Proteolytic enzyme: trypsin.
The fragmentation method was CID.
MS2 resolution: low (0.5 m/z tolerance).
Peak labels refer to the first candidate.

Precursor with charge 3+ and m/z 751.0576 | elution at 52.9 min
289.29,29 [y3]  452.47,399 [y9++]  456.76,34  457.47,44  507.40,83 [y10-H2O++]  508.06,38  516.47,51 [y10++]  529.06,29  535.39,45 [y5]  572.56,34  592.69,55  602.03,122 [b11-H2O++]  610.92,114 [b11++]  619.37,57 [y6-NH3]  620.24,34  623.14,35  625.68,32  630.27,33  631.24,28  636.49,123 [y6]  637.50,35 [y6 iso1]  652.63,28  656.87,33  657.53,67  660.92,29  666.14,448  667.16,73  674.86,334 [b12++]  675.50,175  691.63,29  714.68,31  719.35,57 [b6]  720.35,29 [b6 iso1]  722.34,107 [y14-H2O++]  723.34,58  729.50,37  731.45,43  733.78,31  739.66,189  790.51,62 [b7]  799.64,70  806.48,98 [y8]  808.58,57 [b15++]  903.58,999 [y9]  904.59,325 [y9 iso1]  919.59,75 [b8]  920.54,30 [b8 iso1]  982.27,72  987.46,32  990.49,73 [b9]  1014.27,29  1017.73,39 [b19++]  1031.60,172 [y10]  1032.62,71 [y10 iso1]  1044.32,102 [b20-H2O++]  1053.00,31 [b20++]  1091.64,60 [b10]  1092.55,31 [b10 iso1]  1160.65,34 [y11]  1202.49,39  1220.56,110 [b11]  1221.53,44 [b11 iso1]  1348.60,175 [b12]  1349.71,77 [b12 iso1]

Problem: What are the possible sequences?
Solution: VKDQTFAEATEQPGITFVAAK
Probability: 99%
Alternative assignments: none